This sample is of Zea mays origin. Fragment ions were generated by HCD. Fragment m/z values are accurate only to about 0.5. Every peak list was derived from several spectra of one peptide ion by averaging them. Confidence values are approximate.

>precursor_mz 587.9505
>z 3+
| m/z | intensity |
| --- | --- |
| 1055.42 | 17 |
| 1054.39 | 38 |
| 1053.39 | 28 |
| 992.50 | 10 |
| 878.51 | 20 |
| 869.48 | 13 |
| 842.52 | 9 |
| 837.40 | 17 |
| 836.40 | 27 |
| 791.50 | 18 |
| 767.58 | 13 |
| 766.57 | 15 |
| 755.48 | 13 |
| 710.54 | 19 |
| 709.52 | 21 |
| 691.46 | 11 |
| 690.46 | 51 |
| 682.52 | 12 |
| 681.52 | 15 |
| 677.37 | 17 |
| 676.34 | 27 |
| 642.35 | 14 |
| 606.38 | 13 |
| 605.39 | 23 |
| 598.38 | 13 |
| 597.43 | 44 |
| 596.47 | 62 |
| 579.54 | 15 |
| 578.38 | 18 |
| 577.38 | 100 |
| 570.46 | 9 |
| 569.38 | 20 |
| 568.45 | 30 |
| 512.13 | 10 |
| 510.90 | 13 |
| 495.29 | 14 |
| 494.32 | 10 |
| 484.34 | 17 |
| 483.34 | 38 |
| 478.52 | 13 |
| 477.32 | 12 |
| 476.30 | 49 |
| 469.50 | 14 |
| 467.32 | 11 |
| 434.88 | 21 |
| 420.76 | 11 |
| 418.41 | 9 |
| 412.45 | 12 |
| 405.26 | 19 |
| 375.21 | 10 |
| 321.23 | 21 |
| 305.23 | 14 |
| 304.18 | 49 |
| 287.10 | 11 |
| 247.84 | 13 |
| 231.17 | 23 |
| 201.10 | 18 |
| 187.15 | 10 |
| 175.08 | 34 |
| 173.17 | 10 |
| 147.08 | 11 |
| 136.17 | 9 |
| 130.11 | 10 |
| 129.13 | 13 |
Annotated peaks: 175.08 is y1 | 304.18 is y2 | 476.30 is y4 | 605.39 is y5 | 676.34 is y6 | 836.40 is y7 | 1053.39 is y9 | 483.34 is b4 | 596.47 is b5 | 709.52 is b6 | 766.57 is b7 | 129.13 is a1 | 568.45 is a5 | 681.52 is a6 | 477.32 is y4 13C | 837.40 is y7 13C
Possible sequences: {"RLVNLIGC[+57.0215]C[+57.0215]AEGDER": "99%"}
Modified residues: carbamidomethylation on C8 and carbamidomethylation on C9
Molecular formula: C70H120N24O25S2
Matched intensity: 35%
Bonds covered: 10 of 14